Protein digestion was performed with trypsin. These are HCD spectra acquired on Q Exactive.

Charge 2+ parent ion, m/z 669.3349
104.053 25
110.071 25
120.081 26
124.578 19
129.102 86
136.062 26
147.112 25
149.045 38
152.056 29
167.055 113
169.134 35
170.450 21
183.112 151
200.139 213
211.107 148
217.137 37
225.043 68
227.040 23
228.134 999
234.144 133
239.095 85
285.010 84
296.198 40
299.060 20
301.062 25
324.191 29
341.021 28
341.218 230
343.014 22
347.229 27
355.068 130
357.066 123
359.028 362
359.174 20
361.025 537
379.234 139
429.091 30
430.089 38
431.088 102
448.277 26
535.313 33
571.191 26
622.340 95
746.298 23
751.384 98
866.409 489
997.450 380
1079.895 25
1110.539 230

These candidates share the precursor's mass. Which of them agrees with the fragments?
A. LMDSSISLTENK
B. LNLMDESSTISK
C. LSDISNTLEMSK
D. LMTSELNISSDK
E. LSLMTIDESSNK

Choice B, LNLMDESSTISK. How many b and y ions match? 1 for A, 12 for B, 2 for C, 1 for D and 1 for E.

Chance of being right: 0.99
Assigned peaks:
147.112,y1
234.144,y2
347.229,y3
448.277,y4
535.313,y5
622.340,y6
751.384,y7
866.409,y8
997.450,y9
1110.539,y10
228.134,b2
341.218,b3
129.102,y1-H2O
211.107,b2-NH3
324.191,b3-NH3
200.139,a2
359.174,internal-NLM
104.053,M immonium